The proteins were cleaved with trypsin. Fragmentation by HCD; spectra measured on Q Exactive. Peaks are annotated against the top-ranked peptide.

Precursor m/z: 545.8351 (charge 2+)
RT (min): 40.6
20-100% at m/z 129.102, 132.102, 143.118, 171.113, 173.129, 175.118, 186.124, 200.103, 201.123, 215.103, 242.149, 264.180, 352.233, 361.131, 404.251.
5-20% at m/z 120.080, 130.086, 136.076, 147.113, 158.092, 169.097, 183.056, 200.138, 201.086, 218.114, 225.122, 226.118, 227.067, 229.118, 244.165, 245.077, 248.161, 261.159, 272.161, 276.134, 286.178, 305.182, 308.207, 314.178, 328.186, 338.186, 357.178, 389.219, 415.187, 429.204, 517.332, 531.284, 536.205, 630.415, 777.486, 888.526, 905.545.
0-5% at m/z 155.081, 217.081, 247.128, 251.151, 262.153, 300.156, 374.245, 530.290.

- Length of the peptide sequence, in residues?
  It contains 10 residues.

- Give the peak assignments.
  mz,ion
147.113,y_1 +K
248.161,y_2 +T
305.182,y_3 +G
404.251,y_4 +V
517.332,y_5 +I
630.415,y_6 +L
777.486,y_7 +F
905.545,y_8 +Q
186.124,b_2 +GK
129.102,y_1-H2O
130.086,y_1-NH3
888.526,y_8-NH3
169.097,b_2-NH3
120.080,imm F

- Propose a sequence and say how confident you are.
  GKQFLIVGTK [0.99]

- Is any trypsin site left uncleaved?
  1, on the C-terminal side of K2.

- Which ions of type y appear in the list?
  y1, y2, y3, y4, y5, y6, y7 and y8.